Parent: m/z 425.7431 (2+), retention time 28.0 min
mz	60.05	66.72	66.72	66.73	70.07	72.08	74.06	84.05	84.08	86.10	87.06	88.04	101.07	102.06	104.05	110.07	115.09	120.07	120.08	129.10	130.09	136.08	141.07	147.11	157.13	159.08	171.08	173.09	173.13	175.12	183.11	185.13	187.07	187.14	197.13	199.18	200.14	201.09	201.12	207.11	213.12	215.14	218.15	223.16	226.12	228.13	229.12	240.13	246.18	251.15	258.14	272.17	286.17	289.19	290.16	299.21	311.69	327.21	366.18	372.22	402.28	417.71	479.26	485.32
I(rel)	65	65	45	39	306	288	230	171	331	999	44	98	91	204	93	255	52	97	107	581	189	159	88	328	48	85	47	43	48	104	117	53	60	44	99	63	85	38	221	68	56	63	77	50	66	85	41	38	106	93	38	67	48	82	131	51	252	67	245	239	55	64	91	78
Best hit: DLHIPQK
Conf.: 80%
Measured neutral mass: 849.472 Da
Peaks accounted for: imm. P 70.07, imm. Q-NH3 84.05, imm. K-NH3 84.08, imm. L/I 86.10, a1 88.04, imm. Q 101.07, imm. H 110.07, y1-H2O 129.10, y1-NH3 130.09, y1 147.11, a2 201.12, LH-CO internal 223.16, PQ internal 226.12, b2 229.12, b4 2+ 240.13, LH internal 251.15, y2-NH3 258.14, y5 2+ 311.69, b3 366.18, y3 372.22, b4 479.26

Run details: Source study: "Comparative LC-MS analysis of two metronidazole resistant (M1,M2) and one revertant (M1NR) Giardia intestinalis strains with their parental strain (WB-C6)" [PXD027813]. Organism of origin: Giardia lamblia ATCC 50803. Conditions of this sample: material: trophozoite cells; medium: TYI-S-33; strain: WB-C6; genotype: parental, metronidazole sensitive. The sample was digested using trypsin. Spectra were recorded on Q Exactive Plus using HCD fragmentation.